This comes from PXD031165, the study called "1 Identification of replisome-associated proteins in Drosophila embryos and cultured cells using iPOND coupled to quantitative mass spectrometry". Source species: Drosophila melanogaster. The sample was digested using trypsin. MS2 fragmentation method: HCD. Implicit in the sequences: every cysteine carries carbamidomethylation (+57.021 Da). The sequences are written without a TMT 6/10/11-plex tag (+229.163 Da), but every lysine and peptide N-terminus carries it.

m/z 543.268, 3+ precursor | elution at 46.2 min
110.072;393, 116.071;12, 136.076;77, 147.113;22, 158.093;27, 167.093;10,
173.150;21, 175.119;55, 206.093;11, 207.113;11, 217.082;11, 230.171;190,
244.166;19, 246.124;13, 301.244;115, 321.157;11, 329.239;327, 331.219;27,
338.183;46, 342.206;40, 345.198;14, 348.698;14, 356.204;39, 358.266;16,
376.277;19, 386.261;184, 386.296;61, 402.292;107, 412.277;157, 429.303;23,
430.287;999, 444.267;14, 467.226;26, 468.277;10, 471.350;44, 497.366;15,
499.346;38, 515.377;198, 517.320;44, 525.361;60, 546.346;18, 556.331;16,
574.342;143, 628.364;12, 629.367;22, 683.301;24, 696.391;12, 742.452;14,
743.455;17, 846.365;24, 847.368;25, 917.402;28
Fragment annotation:
immonium H 110.072
immonium Y 136.076
y1-NH3 158.093
y1 175.119
int(TD) 217.082
whole tag 230.171
y2-NH3 321.157
b1 331.219
y2 338.183
b5^2 356.204
a2 402.292
b2-H2O 412.277
b2 430.287
y3 467.226
b3 517.320
a4 546.346
b4-H2O 556.331
b4 574.342
y5 683.301
y6 846.365
y6 isotope 847.368
y7 917.402
Sequences that fit:
* TVSGHAYTDEYR (prob. 99%)
PTMs: only the fixed ones
Molecular formula: C68[13C]4H107N18[15N]O24
Calculated monoisotopic mass: 1626.7841 Da
Matched intensity: 64%
Taxon: Drosophila melanogaster
Residues whose order the peaks leave open: T8-D9